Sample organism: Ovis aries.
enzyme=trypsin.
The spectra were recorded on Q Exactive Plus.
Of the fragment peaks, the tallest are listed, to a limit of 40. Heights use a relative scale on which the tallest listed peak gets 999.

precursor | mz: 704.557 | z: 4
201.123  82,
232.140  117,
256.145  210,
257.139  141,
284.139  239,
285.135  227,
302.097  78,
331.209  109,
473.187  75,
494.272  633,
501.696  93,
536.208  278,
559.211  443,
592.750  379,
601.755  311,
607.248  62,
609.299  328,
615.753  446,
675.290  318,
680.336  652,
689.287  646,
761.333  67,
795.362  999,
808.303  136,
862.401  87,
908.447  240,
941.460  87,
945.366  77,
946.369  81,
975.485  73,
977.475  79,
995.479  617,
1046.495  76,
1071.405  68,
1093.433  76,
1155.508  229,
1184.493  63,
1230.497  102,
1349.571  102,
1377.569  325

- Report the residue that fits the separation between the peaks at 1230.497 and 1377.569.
  The gap is 147.072, which matches phenylalanine (F), residue mass 147.068.

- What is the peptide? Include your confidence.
  HFDC[+57.0215]TFHGS[+27.9949]IFPWC[+57.0215]SLDADYVGR (90%)

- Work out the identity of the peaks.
  201.123 → internal SL
232.140 → y2
256.145 → internal PW-CO
257.139 → a2
284.139 → internal PW
285.135 → b2
302.097 → internal DAD
331.209 → y3
473.187 → b7^2+
494.272 → y4
501.696 → b8^2+
559.211 → b9^2+
609.299 → y5
615.753 → b10^2+
680.336 → y6
689.287 → b11^2+
795.362 → y7
808.303 → b6
908.447 → y8
945.366 → b7
946.369 → b7 isotope
977.475 → y9-H2O
995.479 → y9
1155.508 → y10
1230.497 → b10
1349.571 → a11
1377.569 → b11